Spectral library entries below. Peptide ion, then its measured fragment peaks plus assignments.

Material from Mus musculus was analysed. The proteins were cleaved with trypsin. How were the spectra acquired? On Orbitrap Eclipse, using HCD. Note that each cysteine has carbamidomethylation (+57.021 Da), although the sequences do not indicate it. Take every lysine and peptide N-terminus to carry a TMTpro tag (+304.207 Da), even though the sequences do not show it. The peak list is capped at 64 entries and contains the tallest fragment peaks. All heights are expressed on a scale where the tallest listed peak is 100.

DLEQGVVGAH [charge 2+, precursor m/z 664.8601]
110.071 39 imm(H)
156.077 100 y1
158.092 4
175.119 19
181.598 29
195.113 4
209.103 8 y2-H2O
227.114 17 y2
230.170 16
233.180 7
249.098 7
274.690 5
284.135 23 y3
305.215 16 tag ion
331.688 6
376.252 4
383.204 15 y4
384.151 8
388.288 6
395.193 5
395.717 10
406.262 4
411.188 4
418.299 5
420.242 23 b1
424.227 16
434.257 9
451.320 18
452.282 4
479.780 8
483.219 4
505.330 3 a2
524.236 4
533.325 23 b2
547.371 3
548.373 19
563.300 10
586.810 6
632.336 10
634.337 14
634.373 5 a3
655.852 4 precursor-H2O++
656.346 5 precursor-NH3++
662.368 37 b3
662.414 5
697.388 8
711.329 4
728.427 4
735.385 6
763.380 22
790.426 20 b4
847.448 70 b5
861.502 6
918.521 16 a6
946.516 32 b6
958.553 4
1045.585 8 b7
1102.605 14 b8
1156.575 6
1167.581 8
1168.585 10
1171.589 5
1172.600 9
1173.645 10 b9
ID confidence: 0.99